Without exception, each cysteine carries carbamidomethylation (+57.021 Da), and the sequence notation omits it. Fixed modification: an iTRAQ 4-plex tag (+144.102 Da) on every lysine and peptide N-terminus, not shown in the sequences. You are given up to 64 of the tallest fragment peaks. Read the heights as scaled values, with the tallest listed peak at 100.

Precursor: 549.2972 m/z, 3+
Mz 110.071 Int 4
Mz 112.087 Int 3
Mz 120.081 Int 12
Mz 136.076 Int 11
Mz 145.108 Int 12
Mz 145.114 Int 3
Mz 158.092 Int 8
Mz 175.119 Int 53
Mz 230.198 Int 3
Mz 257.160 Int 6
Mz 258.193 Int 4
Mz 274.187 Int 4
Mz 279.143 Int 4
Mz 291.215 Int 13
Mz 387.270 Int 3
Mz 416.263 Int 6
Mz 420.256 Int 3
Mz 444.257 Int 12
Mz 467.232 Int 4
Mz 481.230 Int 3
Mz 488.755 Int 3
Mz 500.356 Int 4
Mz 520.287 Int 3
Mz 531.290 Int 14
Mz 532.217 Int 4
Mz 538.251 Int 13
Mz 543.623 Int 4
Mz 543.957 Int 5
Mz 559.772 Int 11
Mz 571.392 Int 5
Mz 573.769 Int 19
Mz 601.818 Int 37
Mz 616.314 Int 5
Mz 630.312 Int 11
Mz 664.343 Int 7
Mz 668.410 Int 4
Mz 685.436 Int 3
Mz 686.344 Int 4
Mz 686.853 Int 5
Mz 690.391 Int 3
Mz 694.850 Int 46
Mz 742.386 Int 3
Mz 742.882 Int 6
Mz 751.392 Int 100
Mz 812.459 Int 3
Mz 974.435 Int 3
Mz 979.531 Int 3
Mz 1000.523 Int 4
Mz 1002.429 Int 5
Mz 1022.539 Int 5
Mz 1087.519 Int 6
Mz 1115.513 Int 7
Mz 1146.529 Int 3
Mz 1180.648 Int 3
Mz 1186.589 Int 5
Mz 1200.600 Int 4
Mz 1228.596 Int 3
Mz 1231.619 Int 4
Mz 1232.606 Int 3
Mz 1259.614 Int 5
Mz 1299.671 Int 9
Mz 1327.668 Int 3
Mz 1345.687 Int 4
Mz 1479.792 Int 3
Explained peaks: -
Peptide call: no reliable match

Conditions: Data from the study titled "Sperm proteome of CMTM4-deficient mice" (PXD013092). The sample was taken from Mus musculus. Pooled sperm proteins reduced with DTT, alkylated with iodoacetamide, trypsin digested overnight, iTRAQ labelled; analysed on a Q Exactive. Conditions of this sample: material: sperm; itraq mix: Cmtm4 knockout and wild type. The proteins had been digested by trypsin. The measurements were made on Q Exactive.